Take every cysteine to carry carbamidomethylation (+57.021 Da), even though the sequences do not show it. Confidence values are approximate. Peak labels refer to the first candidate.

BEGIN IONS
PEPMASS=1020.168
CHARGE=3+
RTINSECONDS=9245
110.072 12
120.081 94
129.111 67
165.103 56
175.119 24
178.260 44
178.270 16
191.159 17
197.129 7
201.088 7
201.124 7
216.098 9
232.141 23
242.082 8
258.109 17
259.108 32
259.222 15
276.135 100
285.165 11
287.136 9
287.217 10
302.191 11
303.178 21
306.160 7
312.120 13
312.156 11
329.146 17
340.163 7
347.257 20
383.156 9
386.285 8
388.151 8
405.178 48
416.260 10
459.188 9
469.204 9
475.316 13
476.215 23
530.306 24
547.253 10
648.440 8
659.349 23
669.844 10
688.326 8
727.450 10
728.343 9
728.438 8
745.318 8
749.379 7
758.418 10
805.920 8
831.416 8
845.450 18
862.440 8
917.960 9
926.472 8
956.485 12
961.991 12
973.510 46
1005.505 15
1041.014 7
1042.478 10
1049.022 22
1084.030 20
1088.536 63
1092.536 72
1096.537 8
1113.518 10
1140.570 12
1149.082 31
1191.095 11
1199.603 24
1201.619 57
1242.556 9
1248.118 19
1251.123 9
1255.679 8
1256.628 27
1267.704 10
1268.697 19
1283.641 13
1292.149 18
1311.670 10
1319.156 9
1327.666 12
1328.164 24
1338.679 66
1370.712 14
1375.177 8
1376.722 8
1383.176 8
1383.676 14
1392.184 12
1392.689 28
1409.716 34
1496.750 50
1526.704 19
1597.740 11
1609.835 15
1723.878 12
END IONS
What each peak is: 276.135 -> b2, 120.081 -> F immonium, 1092.536 -> y21^2+, 1338.679 -> y12, 1088.536 -> y10, 1201.619 -> y11, 1496.750 -> y14, 405.178 -> b3, 973.510 -> y9, 1409.716 -> y13, 259.108 -> b2-NH3, 1149.082 -> y22^2+, 1392.689 -> y13-NH3, 1256.628 -> y24^2+, 175.119 -> y1, 1199.603 -> y23^2+, 530.306 -> y5, 1328.164 -> y26^2+ isotope, 659.349 -> y6, 232.141 -> y2, 476.215 -> b4, 1049.022 -> y20^2+, 303.178 -> y3, 1084.030 -> y21-NH3^2+, 1248.118 -> y24-NH3^2+, 845.450 -> y8, 1292.149 -> y25^2+, 329.146 -> QEA internal, 258.109 -> QE internal, 1005.505 -> y19^2+, 1609.835 -> y15, 1383.676 -> y27-NH3^2+, 1283.641 -> y25-NH3^2+, 1723.878 -> y16, 1327.666 -> y26^2+, 1392.184 -> y27^2+, 956.485 -> y9-NH3, 110.072 -> H immonium, 1140.570 -> y22-NH3^2+, 961.991 -> y18^2+, 1191.095 -> y23-NH3^2+, 758.418 -> y7, 547.253 -> b5, 669.844 -> y12^2+, 416.260 -> y4, 917.960 -> y17-NH3^2+, 287.136 -> ANT internal, 1319.156 -> y26-NH3^2+, 216.098 -> NT internal, 459.188 -> b4-NH3, 388.151 -> b3-NH3, 745.318 -> b7-NH3, 926.472 -> y17^2+, 862.440 -> y16^2+, 1383.176 -> y27-H2O^2+, 201.088 -> EA internal, 201.124 -> IS internal
Candidate: FQEAANTISSSAQNLSAHLDQSVENLAGR (99%)
Chemical formula: C127H204N40O48
Calculated monoisotopic mass: 3057.4752 Da
Cleavages seen: 27 of 28
Protein match: Hypothetical conserved protein (RHE_CH02340, Q2K7R6)
Residues whose order the peaks leave open: F1-Q2

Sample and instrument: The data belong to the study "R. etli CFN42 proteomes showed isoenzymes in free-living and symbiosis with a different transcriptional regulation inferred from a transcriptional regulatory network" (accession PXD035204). Sample source (organism): Rhizobium etli CFN 42. Protein cleavage by trypsin. Note that the data were acquired on LTQ with HCD fragmentation.